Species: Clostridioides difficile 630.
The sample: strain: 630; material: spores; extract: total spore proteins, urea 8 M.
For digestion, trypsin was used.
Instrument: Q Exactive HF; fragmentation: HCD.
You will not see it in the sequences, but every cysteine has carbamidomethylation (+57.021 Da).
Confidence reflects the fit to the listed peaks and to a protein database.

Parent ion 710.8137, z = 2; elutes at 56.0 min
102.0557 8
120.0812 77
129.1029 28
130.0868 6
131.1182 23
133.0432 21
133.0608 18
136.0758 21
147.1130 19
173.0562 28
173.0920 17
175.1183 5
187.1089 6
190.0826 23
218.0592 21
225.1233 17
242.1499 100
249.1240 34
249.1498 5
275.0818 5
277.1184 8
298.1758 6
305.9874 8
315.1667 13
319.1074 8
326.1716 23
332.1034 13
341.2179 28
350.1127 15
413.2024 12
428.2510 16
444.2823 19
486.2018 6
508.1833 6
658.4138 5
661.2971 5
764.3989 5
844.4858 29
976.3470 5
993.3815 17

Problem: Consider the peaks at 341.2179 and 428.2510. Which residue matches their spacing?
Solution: They sit 87.0331 apart, and that matches serine (S) (residue mass 87.0320).

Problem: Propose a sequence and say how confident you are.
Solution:
- IQVSPLDCTGCGN, probability 99%

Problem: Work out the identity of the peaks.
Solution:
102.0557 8 ?
120.0812 77 ?
129.1029 28 ?
130.0868 6 ?
131.1182 23 ?
133.0432 21 C(cam) immonium
133.0608 18 y1
136.0758 21 ?
147.1130 19 ?
173.0562 28 y2-17
173.0920 17 ?
175.1183 5 ?
187.1089 6 ?
190.0826 23 y2
218.0592 21 ?
225.1233 17 b2-17
242.1499 100 b2
249.1240 34 ?
249.1498 5 ?
275.0818 5 int. GCG
277.1184 8 ?
298.1758 6 int. SPL
305.9874 8 ?
315.1667 13 int. QVS
319.1074 8 int. CTG
326.1716 23 int. PLD
332.1034 13 y3-18
341.2179 28 b3
350.1127 15 y3
413.2024 12 int. SPLD
428.2510 16 b4
444.2823 19 ?
486.2018 6 int. PLDC
508.1833 6 y5
658.4138 5 ?
661.2971 5 ?
764.3989 5 ?
844.4858 29 ?
976.3470 5 y9-17
993.3815 17 y9

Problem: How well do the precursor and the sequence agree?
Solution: We calculate m/z 710.8134, so the error is +0.4 ppm.

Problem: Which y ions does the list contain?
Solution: y1, y2, y3, y5 and y9.